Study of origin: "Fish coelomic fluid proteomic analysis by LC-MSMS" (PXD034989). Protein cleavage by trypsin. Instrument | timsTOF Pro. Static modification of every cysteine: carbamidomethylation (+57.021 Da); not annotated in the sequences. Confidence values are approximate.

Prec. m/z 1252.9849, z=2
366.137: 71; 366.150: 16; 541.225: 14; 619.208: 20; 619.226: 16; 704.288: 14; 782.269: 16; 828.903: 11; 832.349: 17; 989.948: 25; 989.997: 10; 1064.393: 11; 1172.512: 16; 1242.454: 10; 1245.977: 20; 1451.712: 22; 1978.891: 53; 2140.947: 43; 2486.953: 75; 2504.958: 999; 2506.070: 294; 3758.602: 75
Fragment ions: {"y10": 1242.454, "y17(2+)": 1064.393, "b4": 541.225, "b5": 704.288, "b6": 832.349, "precursor": 2504.958}
Candidate sequences:
#1 VYDYYQTSDQSETEYTSHCE: fairly high, 90%
Monoisotopic mass: 2503.9598 Da | Precursor mass error: -1.8 ppm | Intensity explained: 58% | Residues the ladder does not order: V1-D3, T7-Q10, S11-E20